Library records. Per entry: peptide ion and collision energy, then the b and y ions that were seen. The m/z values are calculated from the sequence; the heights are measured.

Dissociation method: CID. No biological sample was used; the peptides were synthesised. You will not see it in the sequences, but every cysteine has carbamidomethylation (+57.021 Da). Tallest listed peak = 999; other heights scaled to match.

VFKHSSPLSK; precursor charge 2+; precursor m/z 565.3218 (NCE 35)
234.145 65 y2
247.144 41 b2
266.160 13 y5^2
300.169 12 b5^2
347.229 37 y3
375.239 74 b3
378.206 148 y7^2
392.211 14 b7^2
442.253 338 y8^2
444.282 136 y4
448.753 26 b8^2
492.269 70 b9^2
512.298 154 b4
515.788 194 y9^2
531.314 138 y5
599.330 63 b5
618.346 276 y6
686.362 77 b6
755.405 999 y7
783.415 17 b7
883.500 165 y8
896.499 77 b8
983.531 92 b9
1030.568 18 y9

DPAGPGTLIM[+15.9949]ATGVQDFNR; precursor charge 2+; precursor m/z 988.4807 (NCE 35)
284.124 9 b3
289.162 13 y2
341.146 30 b4
436.230 129 y3
438.198 18 b5
495.220 33 b6
504.249 1 y9^2
551.257 207 y4
596.267 89 b7
634.309 8 y11^2
679.316 355 y5
709.352 229 b8
741.375 12 y13^2
769.885 12 y14^2
778.384 108 y6
818.412 504 y15^2
822.436 341 b9
835.406 543 y7
846.922 999 y16^2
882.441 323 y17^2
930.967 292 y18^2
936.453 326 y8
969.471 157 b10
1007.490 404 y9
1040.508 149 b11
1141.556 197 b12
1154.526 633 y10
1198.577 68 b13
1267.610 499 y11
1297.646 207 b14
1380.694 254 y12
1425.704 86 b15
1481.742 72 y13
1538.763 33 y14
1540.731 64 b16
1635.816 83 y15
1687.800 36 b17
1692.837 52 y16
1763.875 13 y17
1801.843 33 b18

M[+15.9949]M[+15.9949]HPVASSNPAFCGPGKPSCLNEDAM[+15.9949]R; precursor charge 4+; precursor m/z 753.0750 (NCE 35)
216.572 8 b3^2
265.099 7 b4^2
295.078 6 b2
319.134 12 y5^2
322.154 12 y2
350.151 16 b6^2
376.156 25 y6^2
393.191 55 y3
432.137 23 b3
437.183 33 b8^2
446.204 32 y11^3
465.211 16 y12^3
494.205 136 b9^2
497.562 56 y13^3
508.218 115 y4
512.713 56 y8^2
516.570 20 y14^3
529.190 19 b4
542.731 190 b10^2
556.229 57 y9^2
578.250 487 b11^2
601.265 56 b17^3
604.755 120 y10^2
618.936 170 y16^3
628.258 28 b5
633.616 25 b18^3
637.261 155 y5
642.615 97 y17^3
651.784 536 b12^2
662.627 57 b19^3
668.803 127 y11^2
674.966 898 y18^3
697.314 72 y12^2
699.295 114 b6
712.980 130 y19^3
715.971 148 b20^3
731.799 485 b13^2
741.991 113 y20^3
745.840 342 y13^2
753.665 6 b21^3
760.310 97 b14^2
771.002 37 y21^3
774.351 865 y14^2
786.327 53 b7
794.681 45 y22^3
808.836 44 b15^2
827.703 35 y23^3
834.694 172 b23^3
854.366 871 y15^2
860.054 49 y24^3
864.388 58 y7
873.036 58 b24^3
873.359 87 b8
896.715 65 b25^3
901.395 188 b17^2
905.741 57 y25^3
927.900 999 y16^2
945.727 69 b26^3
949.921 41 b18^2
954.752 62 y26^3
963.419 141 y17^2
987.402 685 b9
993.437 79 b19^2
1011.945 255 y18^2
1024.419 41 y8
1068.967 40 y19^2
1073.452 84 b20^2
1084.455 23 b10
1111.451 18 y9
1112.483 10 y20^2
1129.994 17 b21^2
1155.492 110 b11
1155.999 75 y21^2
1187.016 20 b22^2
1191.517 21 y22^2
1208.503 18 y10
1251.537 10 b23^2
1289.578 1 y24^2
1302.561 24 b12
1336.598 2 y11
1344.569 1 b25^2
1462.591 1 b13
1519.613 10 b14
1616.665 2 b15

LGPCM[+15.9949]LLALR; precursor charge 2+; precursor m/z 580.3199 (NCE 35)
171.113 1 b2
175.119 17 y1
268.166 1 b3
288.203 30 y2
293.208 1 y5^2
359.240 93 y3
366.725 1 y6^2
428.196 7 b4
446.741 19 y7^2
472.324 55 y4
495.267 999 y8^2
523.778 187 y9^2
575.232 1 b5
585.408 33 y5
688.316 25 b6
732.444 51 y6
801.400 40 b7
872.437 29 b8
892.474 29 y7
985.521 24 b9
989.527 20 y8
1046.549 8 y9

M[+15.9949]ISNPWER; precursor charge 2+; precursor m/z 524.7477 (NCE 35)
175.119 47 y1
261.127 264 b2
294.150 33 y4^2
304.162 47 y2
348.159 130 b3
351.172 3 y5^2
394.688 9 y6^2
451.230 7 y7^2
462.202 163 b4
490.241 34 y3
559.254 9 b5
587.294 433 y4
701.337 280 y5
745.334 13 b6
788.369 999 y6
874.376 62 b7
901.453 27 y7

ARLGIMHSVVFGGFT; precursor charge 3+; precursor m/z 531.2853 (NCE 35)
171.118 2 b3^2
228.146 4 b2
256.171 3 b5^2
267.134 14 y2
321.691 3 b6^2
324.155 3 y3
341.230 2 b3
381.177 22 y4
390.221 142 b7^2
398.251 7 b4
433.737 108 b8^2
483.271 132 b9^2
511.335 40 b5
528.245 1 y5
532.805 26 b10^2
541.260 5 y10^2
597.802 7 y11^2
606.340 56 b11^2
626.313 8 y12^2
627.314 8 y6
634.850 46 b12^2
642.376 60 b6
663.361 164 b13^2
682.855 59 y13^2
726.382 6 y7
736.895 999 b14^2
779.435 8 b7
813.414 3 y8
866.466 2 b8
950.473 1 y9
965.535 1 b9
1064.603 1 b10
1194.598 1 y11

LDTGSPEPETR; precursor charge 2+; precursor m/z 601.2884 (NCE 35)
175.119 7 y1
229.118 25 b2
276.167 44 y2
316.156 12 y5^2
330.166 26 b3
364.682 30 y6^2
387.187 21 b4
405.209 8 y3
408.198 19 y7^2
474.219 322 b5
487.233 215 y9^2
502.262 264 y4
544.746 32 y10^2
571.272 15 b6
631.305 25 y5
700.315 123 b7
728.357 999 y6
797.368 4 b8
815.389 116 y7
872.411 105 y8
926.410 32 b9
973.458 85 y9
1027.458 13 b10
1088.485 9 y10

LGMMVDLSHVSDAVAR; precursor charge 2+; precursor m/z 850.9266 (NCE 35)
246.156 22 y2
302.153 54 b3
345.224 35 y3
416.262 464 y4
427.728 39 y8^2
433.194 49 b4
471.244 49 y9^2
492.736 3 b9^2
527.786 35 y10^2
531.289 96 y5
532.262 80 b5
542.270 23 b10^2
585.299 101 y11^2
618.321 477 y6
634.833 151 y12^2
643.299 45 b12^2
647.289 132 b6
678.818 55 b13^2
700.354 242 y13^2
717.389 404 y7
728.352 57 b14^2
760.373 186 b7
763.871 41 b15^2
765.874 240 y14^2
794.385 212 y15^2
854.448 39 y8
941.480 999 y9
984.464 208 b9
1054.564 489 y10
1083.533 401 b10
1169.591 882 y11
1170.565 384 b11
1268.659 263 y12
1285.592 411 b12
1356.629 69 b13
1399.700 45 y13
1455.697 84 b14
1526.734 90 b15
1530.740 4 y14

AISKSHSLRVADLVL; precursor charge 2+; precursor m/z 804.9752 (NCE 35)
231.170 1 y2
272.160 2 b3
344.254 3 y3
356.193 5 b7^2
393.248 3 y7^2
400.255 16 b4
459.281 8 y4
487.287 20 b5
493.306 4 y9^2
530.318 10 y5
540.320 28 b10^2
575.838 76 b11^2
605.351 20 y11^2
624.346 91 b6
629.387 20 y6
633.352 319 b12^2
669.399 46 y12^2
689.894 583 b13^2
711.378 38 b7
712.915 114 y13^2
739.428 999 b14^2
769.457 59 y14^2
785.488 35 y7
824.462 16 b8
898.572 38 y8
980.564 19 b9
985.604 72 y9
1079.632 30 b10
1122.663 81 y10
1150.669 39 b11
1209.695 91 y11
1265.696 25 b12
1337.790 1 y12
1378.780 12 b13
1424.822 7 y13
1477.849 2 b14

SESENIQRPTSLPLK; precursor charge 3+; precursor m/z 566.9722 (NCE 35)
179.128 2 y3^2
217.082 103 b2
260.197 10 y2
279.186 6 y5^2
304.114 12 b3
357.250 18 y3
378.237 11 y7^2
433.157 20 b4
456.287 124 y8^2
470.334 16 y4
472.725 135 b8^2
520.317 253 y9^2
521.252 38 b9^2
571.775 2 b10^2
576.859 63 y10^2
615.291 16 b11^2
633.880 123 y11^2
658.413 20 y6
660.284 40 b6
698.401 117 y12^2
720.360 29 b13^2
741.917 999 y13^2
755.466 80 y7
776.902 38 b14^2
788.342 16 b7
806.439 24 y14^2
911.567 1 y8
944.443 59 b8
1041.496 1 b9
1342.660 3 b12